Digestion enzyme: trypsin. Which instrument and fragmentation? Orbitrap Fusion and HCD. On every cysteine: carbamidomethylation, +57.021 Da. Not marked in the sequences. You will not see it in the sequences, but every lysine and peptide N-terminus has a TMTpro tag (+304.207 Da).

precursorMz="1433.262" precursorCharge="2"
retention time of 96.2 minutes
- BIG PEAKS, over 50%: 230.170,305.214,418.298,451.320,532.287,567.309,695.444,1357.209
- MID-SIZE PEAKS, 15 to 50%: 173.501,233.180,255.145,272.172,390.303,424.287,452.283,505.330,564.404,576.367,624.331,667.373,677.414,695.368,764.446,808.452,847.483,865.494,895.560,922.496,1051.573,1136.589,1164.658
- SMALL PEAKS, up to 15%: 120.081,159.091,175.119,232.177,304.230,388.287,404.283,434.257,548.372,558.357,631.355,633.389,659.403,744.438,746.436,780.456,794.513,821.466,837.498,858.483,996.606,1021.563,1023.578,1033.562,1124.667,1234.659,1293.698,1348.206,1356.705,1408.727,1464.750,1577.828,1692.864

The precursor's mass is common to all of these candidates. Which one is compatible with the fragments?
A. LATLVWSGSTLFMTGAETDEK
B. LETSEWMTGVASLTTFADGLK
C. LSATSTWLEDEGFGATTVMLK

Answer C: LSATSTWLEDEGFGATTVMLK.

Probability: 0.99
Assigned peaks:
451.320,y1
418.298,b1
305.214,tag ion
695.444,y3
505.330,b2
564.404,y2
865.494,b6
390.303,a1
677.414,b4
847.483,b6-H2O
576.367,b3
764.446,b5
895.560,y5
1051.573,b7
1164.658,b8
1023.578,a7
794.513,y4
558.357,b3-H2O
1124.667,y8
746.436,b5-H2O
996.606,y6
120.081,imm F
1293.698,b9
548.372,a3
837.498,a6
159.091,imm W
1408.727,b10
1033.562,b7-H2O
659.403,b4-H2O